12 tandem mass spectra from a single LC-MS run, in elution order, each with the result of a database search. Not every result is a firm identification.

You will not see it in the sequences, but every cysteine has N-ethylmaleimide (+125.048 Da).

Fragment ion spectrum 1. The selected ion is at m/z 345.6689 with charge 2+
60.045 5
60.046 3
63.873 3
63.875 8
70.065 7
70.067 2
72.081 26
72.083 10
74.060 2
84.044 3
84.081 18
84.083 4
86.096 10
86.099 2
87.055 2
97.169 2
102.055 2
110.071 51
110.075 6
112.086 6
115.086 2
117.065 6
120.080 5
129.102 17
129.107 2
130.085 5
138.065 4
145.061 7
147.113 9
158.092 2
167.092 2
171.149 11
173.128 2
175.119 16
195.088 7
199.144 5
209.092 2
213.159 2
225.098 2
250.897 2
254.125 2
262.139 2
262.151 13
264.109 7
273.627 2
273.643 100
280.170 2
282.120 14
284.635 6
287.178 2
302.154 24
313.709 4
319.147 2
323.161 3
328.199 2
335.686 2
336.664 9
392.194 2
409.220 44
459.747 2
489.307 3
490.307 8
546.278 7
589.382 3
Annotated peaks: no ion series assigned
Possible identities: unassigned
Measured neutral mass: 689.323 Da

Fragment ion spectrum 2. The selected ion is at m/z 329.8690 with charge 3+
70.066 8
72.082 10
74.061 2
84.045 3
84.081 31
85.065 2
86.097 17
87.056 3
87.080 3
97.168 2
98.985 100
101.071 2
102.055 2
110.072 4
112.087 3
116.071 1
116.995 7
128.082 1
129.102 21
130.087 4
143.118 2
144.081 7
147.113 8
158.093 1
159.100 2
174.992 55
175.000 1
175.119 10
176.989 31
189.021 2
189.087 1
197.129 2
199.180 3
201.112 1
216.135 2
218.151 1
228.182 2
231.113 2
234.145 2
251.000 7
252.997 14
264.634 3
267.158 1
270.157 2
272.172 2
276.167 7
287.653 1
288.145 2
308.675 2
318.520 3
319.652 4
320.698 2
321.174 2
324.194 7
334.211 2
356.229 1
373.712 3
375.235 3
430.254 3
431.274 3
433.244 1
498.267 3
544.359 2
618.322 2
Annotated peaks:
84.081: imm K-NH3
86.097: imm L/I
72.082: imm V
175.119: y1
324.194: p-NH3+++
276.167: y2
112.087: imm R-NH3
430.254: y7++
375.235: y3
84.045: imm E-H2O
87.056: imm N
373.712: y6++
102.055: imm E
618.322: y5
74.061: imm T
158.093: y1-NH3
Possible identities:
- KIKNEVTR (confidence 90%)
Calculated mass: 986.5873 Da | Precursor error: -2.1 ppm | Measured neutral mass: 986.585 Da | Order not fixed by the main ion series: N4-E5

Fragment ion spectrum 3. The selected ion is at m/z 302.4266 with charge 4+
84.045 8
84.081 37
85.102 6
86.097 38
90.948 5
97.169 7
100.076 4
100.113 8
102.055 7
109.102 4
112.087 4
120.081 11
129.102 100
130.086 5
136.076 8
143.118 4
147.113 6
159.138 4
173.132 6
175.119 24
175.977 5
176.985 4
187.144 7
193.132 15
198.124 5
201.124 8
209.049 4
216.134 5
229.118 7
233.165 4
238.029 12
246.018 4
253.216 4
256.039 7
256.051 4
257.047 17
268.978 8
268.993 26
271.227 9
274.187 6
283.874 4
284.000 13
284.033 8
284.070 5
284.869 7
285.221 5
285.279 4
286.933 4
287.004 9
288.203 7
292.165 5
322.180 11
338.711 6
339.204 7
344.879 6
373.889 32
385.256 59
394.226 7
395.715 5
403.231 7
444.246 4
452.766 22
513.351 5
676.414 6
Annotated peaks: no ion series assigned
Possible identities: not identified
Measured neutral mass: 1205.677 Da

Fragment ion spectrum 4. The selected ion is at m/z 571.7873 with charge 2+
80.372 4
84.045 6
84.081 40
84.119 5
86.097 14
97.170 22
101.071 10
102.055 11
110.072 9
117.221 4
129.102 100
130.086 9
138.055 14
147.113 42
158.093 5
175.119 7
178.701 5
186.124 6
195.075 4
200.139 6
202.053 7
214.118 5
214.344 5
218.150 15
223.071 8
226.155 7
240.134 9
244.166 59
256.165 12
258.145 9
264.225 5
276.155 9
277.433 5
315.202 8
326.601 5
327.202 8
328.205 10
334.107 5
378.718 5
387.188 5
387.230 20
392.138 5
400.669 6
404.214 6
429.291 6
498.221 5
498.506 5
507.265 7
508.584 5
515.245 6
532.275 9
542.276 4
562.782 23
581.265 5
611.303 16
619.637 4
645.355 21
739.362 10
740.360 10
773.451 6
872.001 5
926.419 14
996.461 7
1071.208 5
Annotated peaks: no ion series assigned
Possible identities: unassigned
Measured neutral mass: 1141.560 Da

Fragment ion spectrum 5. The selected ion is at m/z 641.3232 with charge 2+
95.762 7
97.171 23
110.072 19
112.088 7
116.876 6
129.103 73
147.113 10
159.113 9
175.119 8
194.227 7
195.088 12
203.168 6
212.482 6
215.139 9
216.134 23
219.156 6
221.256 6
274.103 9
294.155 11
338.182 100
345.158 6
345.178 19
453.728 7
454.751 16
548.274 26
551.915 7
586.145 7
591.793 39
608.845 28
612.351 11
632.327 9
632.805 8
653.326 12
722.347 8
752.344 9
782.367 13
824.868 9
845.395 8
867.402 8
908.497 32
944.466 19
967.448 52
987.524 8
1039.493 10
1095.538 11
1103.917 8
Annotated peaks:
338.182: y2
967.448: y8
591.793: y10++
548.274: y9++
216.134: int. SK
944.466: b9
782.367: y6
653.326: y5
1095.538: y9
159.113: a2
632.805: p-NH3++
175.119: y1
112.088: imm R-NH3
Possible identities:
- VSKGQEVTDYR (confidence 95%)
Calculated mass: 1280.6361 Da | Precursor error: -3.3 ppm | Measured neutral mass: 1280.632 Da | Order not fixed by the main ion series: G4-Q5, V7-D9

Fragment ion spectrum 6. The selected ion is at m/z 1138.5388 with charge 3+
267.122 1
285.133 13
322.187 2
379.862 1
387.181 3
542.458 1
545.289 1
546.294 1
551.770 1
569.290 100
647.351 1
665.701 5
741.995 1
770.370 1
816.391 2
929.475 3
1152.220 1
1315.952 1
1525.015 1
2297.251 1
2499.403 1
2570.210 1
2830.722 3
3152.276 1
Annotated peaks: no ion series assigned
Possible identities: unknown
Measured neutral mass: 3412.595 Da

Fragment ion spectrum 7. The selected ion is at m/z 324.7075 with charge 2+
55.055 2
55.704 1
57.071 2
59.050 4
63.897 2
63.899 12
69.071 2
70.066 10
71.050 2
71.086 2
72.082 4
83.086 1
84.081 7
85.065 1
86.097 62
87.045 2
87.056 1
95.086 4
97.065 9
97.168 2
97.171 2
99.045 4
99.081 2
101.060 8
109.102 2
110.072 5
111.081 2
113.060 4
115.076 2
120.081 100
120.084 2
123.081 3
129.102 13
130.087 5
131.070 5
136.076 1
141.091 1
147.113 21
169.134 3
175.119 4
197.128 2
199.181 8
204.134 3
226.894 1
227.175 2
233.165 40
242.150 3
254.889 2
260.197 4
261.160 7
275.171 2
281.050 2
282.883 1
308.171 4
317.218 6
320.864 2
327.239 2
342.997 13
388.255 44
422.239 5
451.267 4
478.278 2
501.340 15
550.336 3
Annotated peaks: no ion series assigned
Possible identities: no confident match
Measured neutral mass: 647.400 Da

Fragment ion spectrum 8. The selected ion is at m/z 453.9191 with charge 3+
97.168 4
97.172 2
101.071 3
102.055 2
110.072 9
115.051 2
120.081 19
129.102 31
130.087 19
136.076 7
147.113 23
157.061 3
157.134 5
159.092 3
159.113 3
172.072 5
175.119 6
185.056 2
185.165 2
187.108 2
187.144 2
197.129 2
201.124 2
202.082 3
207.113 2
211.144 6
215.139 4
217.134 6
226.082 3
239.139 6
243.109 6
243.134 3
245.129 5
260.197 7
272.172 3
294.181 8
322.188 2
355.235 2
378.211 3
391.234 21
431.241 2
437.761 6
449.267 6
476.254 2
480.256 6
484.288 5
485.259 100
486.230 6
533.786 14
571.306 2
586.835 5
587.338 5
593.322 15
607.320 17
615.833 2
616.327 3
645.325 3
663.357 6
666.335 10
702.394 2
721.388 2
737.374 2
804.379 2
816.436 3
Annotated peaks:
485.259: b8++
129.102: y1-H2O
147.113: y1
391.234: y3
130.087: y1-NH3
120.081: imm F
607.320: b10++
533.786: b9++
294.181: y2
486.230: b4
217.134: int. PF-CO
437.761: y7++
484.288: int. IRVD
245.129: int. PF
215.139: int. EI-CO
243.134: int. EI
378.211: b6++
102.055: imm E
476.254: b8-H2O++
Possible identities:
- AREEIRVDPFK (confidence 75%)
Measured neutral mass: 1358.735 Da
Further peaks fit a co-eluting peptide: NGAWGTFR, 2+, precursor 454.72. Ions: b2 172.072, y1 175.119, b3 243.109, y2 322.188, y4 480.256, y5 666.335, y6 737.374

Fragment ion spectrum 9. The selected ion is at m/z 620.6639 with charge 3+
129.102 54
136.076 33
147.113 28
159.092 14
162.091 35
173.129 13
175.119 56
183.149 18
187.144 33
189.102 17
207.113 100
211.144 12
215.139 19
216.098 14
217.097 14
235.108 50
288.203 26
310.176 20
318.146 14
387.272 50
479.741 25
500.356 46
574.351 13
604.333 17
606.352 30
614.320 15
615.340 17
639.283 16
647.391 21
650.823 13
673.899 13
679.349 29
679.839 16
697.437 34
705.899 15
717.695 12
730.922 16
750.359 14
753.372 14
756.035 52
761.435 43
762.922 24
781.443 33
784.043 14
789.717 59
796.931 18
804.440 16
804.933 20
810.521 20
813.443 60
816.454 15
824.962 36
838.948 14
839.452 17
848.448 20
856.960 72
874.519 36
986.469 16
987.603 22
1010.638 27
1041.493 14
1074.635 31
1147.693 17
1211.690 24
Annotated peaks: no ion series assigned
Possible identities: unidentified
Measured neutral mass: 1858.970 Da

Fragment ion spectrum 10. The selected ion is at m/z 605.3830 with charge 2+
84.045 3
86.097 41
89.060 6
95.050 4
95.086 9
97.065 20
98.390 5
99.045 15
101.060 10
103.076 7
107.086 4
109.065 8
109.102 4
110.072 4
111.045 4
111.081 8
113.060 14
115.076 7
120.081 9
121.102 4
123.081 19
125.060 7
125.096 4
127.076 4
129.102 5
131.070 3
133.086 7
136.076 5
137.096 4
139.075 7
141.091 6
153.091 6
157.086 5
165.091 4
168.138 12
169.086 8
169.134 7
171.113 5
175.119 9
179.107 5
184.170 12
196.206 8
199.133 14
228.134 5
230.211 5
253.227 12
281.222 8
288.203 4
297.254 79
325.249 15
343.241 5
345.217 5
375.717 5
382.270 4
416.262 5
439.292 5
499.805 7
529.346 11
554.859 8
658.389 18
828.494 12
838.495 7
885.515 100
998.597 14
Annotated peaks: no ion series assigned
Possible identities: unidentified
Measured neutral mass: 1208.751 Da

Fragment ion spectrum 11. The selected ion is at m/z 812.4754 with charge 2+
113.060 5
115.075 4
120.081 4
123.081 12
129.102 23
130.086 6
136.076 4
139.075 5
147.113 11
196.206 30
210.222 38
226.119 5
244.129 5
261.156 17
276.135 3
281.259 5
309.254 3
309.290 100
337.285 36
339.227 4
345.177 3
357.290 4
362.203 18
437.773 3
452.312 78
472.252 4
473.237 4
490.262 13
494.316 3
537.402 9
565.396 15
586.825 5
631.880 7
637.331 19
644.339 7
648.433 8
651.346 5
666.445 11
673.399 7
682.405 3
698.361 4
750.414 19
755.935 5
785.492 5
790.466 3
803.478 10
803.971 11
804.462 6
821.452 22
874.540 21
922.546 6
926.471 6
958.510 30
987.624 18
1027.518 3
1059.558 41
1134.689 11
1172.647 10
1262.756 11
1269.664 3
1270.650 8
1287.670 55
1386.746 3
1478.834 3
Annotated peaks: no ion series assigned
Possible identities: no reliable match
Measured neutral mass: 1622.936 Da

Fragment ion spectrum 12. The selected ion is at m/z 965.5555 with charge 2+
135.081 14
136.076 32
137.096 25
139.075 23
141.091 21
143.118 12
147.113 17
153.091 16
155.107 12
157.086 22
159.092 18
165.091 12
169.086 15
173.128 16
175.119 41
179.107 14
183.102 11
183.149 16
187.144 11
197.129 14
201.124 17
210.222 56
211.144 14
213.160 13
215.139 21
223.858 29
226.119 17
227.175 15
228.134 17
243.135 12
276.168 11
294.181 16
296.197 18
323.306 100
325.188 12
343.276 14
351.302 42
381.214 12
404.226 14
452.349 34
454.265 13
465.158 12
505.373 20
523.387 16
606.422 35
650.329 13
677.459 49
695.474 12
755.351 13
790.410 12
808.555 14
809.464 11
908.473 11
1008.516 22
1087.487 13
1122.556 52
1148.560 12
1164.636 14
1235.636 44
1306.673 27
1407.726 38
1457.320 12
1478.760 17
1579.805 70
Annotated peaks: no ion series assigned
Possible identities: no reliable match
Measured neutral mass: 1929.096 Da

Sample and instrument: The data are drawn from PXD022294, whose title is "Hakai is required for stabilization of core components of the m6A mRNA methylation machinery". Sample: Drosophila melanogaster. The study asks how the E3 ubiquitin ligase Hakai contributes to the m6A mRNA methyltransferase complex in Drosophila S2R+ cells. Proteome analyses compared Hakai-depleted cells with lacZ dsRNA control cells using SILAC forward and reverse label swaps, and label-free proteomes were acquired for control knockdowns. Sample conditions: strain: S2R+; material: cells; genotype: control knockdown (lacZ dsRNA). Peptides were generated by digestion with trypsin. Acquisition details: instrument Q Exactive Plus, fragmentation HCD.